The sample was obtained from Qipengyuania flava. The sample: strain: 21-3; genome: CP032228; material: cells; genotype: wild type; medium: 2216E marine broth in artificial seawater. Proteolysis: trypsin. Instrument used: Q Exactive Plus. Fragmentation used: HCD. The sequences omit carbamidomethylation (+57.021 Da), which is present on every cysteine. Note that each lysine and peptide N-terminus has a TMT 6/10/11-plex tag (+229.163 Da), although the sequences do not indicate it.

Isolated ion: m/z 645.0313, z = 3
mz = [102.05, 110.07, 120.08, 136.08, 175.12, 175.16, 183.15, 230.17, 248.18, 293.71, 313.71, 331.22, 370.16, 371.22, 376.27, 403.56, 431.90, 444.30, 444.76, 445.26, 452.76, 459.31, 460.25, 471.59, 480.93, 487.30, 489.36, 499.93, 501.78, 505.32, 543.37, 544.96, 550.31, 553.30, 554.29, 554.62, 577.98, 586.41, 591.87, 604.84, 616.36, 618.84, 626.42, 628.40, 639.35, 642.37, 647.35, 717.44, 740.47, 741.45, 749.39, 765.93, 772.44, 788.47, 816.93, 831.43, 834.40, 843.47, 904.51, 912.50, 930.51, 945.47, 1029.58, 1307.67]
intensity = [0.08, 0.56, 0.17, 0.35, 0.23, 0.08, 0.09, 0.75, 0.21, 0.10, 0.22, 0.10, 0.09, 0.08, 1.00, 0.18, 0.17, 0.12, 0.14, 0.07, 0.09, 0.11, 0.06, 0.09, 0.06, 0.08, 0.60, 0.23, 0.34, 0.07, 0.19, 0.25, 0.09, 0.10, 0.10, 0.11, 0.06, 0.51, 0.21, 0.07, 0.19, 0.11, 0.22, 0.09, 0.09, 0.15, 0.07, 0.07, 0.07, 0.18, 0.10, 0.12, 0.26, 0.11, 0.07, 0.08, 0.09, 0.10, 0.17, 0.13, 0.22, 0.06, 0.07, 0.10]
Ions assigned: H immonium at 110.07, Y immonium at 136.08, intact tag at 230.17, y3++ at 313.71, b1 at 331.22, y4++ at 371.22, y1 at 376.27, b2 at 444.30, y5++ at 452.76, y2 at 489.36, b3 at 543.37, y3 at 626.42, precursor-NH3+++ at 639.35, y4 at 741.45, b5 at 772.44, b6 at 843.47, y5 at 904.51, b7-H2O at 912.50, b7 at 930.51, b8 at 1029.58, b10 at 1307.67
Potential peptides:
* TIVNDASVYDHLK (99%)
Modifications: only the fixed ones
Matched intensity: 50%
Species: Qipengyuania flava
Measured neutral mass: 1932.072 Da
Order taken from the database: N4-D5